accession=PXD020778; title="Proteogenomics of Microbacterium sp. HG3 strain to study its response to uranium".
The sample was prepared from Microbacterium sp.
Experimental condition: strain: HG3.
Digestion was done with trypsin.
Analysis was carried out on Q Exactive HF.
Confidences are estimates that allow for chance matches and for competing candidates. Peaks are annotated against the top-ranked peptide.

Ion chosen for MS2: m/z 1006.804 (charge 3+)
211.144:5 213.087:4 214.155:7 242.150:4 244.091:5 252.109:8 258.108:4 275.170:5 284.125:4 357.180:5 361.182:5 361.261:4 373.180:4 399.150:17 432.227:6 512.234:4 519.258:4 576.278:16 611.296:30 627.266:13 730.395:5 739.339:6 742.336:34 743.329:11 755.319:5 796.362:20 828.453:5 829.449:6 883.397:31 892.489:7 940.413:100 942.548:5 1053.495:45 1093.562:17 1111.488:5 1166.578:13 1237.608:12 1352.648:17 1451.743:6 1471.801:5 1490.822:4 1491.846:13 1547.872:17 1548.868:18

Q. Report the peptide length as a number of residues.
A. 29 residues long.

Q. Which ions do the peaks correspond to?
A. 213.087 -> internal-PD; 252.109 -> b2+; 258.108 -> internal-AGE; 284.125 -> internal-PDA; 357.180 -> internal-LDQ; 361.182 -> y3+; 399.150 -> b3+; 432.227 -> y4+; 512.234 -> b4+; 519.258 -> y5+; 576.278 -> y6+; 611.296 -> b5+; 627.266 -> internal-PDADLD; 739.339 -> y7+; 742.336 -> b6+; 796.362 -> y8+; 883.397 -> y9+; 940.413 -> y10+; 1053.495 -> y11+; 1166.578 -> y12+; 1237.608 -> y13+; 1352.648 -> y14+

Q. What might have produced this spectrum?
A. NHM(ox)IVMPDADLDQAVDALIGSGYGSAGER (secure, 99%)

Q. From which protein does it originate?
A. methylmalonate-semialdehyde dehydrogenase (CoA acylating) (PWF71_15125, A0AAJ6AN26, Microbacterium maritypicum), residues 253 to 281 (shared; other genes: 3).

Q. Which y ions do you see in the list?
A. y3, y4, y5, y6, y7, y8, y9, y10, y11, y12, y13 and y14.

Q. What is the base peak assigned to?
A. m/z 940.413: y10+, the last 10 residues (GSGYGSAGER), charge 1+.